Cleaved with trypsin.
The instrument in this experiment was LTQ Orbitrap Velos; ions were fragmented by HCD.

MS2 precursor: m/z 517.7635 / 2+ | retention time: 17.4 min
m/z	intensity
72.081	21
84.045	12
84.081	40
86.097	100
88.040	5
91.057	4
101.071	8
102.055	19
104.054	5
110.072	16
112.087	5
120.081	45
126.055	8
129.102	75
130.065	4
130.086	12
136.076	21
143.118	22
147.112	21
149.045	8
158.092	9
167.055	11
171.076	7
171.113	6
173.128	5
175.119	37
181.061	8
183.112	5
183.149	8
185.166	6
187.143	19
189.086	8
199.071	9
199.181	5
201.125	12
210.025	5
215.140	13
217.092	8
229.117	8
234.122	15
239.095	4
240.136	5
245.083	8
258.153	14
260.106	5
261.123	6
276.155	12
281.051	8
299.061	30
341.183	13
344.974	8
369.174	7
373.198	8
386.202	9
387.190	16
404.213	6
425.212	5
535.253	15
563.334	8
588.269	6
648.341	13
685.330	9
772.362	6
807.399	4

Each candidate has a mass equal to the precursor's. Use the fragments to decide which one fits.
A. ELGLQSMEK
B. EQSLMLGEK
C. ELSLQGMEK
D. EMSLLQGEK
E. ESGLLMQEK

The answer is E, ESGLLMQEK. Matched b and y ion counts: 2 for A, 2 for B, 2 for C, 2 for D and 6 for E.

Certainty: confident, 99%
Matched peaks: imm(L/I) (86.097), y1-H2O (129.102), imm(K-NH3) (84.081), y1 (147.112), a1 (102.055), b4 (387.190), y4 (535.253), y5 (648.341), y2 (276.155), imm(E-H2O) (84.045), y1-NH3 (130.086), y3-H2O (386.202), b2-H2O (199.071), a2 (189.086), imm(Q) (101.071), b4-H2O (369.174), y3 (404.213), imm(M) (104.054)